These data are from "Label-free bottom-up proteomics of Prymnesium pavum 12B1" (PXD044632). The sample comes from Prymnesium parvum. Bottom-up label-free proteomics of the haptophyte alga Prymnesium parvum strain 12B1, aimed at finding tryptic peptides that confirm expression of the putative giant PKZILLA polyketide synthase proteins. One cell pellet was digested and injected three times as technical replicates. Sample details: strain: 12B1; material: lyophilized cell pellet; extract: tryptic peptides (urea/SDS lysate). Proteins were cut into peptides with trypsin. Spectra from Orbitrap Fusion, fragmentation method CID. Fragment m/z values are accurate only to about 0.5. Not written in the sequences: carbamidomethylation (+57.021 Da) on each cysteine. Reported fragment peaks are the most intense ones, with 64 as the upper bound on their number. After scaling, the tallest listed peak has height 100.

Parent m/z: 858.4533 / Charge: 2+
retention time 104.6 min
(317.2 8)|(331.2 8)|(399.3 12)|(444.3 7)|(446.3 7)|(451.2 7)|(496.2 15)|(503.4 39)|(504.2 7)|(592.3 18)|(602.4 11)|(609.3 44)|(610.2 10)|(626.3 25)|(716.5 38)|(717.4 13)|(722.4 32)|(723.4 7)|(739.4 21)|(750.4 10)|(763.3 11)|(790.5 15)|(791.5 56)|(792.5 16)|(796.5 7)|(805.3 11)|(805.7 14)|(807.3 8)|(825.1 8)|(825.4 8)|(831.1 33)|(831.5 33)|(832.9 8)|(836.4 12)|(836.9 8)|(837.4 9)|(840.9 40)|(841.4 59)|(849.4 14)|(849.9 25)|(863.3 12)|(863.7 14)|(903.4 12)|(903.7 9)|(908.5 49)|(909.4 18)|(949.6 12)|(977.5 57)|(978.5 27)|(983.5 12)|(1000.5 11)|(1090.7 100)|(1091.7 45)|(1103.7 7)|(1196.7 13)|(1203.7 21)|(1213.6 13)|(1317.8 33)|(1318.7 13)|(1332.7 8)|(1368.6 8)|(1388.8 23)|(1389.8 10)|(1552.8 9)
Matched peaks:
y10	1090.7
y9	977.5
y10 isotope	1091.7
b7-NH3	609.3
y5	503.4
y7	716.5
y12	1317.8
b8-NH3	722.4
y9 isotope	978.5
b7	626.3
y13	1388.8
b8	739.4
y11	1203.7
b6-NH3	496.2
p-H2O++	849.4
b12	1213.6
y7 isotope	717.4
y12 isotope	1318.7
b12-NH3	1196.7
b10-NH3	983.5
b9-NH3	836.4
b5	399.3
y6	602.4
b10	1000.5
b7-NH3 isotope	610.2
y13 isotope	1389.8
b16-NH3	1552.8
a9	825.4
y3	317.2
y4	446.3
b8-NH3 isotope	723.4
y5 isotope	504.2
Peptide: GGNVANILNFNVGEGLK (confidence 99%)
Modifications: none
Elemental formula: C75H122N22O24
Theoretical neutral mass: 1714.9002 Da
Bond coverage: 10 of 16
From protein: TPM domain-containing protein (AB1Y20_005930, A0AB34J340)
Organism: Prymnesium parvum
Order not shown by the fragments: G1-V4, N9-F10, G15-K17